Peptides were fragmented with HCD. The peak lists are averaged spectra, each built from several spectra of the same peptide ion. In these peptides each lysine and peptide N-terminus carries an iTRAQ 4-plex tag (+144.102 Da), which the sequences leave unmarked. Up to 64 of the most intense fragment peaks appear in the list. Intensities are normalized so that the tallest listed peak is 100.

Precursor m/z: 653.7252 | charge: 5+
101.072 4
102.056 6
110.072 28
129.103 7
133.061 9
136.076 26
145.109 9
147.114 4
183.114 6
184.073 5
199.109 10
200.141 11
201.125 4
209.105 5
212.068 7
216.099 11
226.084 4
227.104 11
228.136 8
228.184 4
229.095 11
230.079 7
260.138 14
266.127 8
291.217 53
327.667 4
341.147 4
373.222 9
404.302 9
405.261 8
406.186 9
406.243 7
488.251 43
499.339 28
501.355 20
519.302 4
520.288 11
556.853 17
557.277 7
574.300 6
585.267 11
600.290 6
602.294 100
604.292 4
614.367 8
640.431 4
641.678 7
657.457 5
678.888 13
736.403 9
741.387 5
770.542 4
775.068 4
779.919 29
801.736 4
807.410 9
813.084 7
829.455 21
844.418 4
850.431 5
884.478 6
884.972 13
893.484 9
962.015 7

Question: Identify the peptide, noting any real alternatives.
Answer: DLDNPENTNNAHQVSDEDDNLLRPIK
How sure: very high

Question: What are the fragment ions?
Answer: y1 (291.217), y2 (404.302), y3 (501.355), y4 (657.457), y5 (770.542), y7++ (499.339), y8++ (556.853), y9++ (614.367), y10++ (678.888), y11++ (736.403), y12++ (779.919), y13++ (829.455), y14++ (893.484), y15++ (962.015), y15+++ (641.678), y18+++ (741.387), y19+++ (775.068), y20+++ (813.084), b1 (260.138), b2 (373.222), b3 (488.251), b4 (602.294), y4-NH3 (640.431), y14-H2O++ (884.478), y14-NH3++ (884.972), b4-NH3 (585.267), a4 (574.300), int. PE-CO (199.109), int. QV-CO (200.141), int. AH (209.105), int. NT (216.099), int. PE (227.104), int. QV (228.136), int. NN (229.095), int. DN (230.079), int. HQ (266.127), int. NPE (341.147), immonium Q (101.072), immonium E (102.056), immonium H (110.072), tag ion (145.109)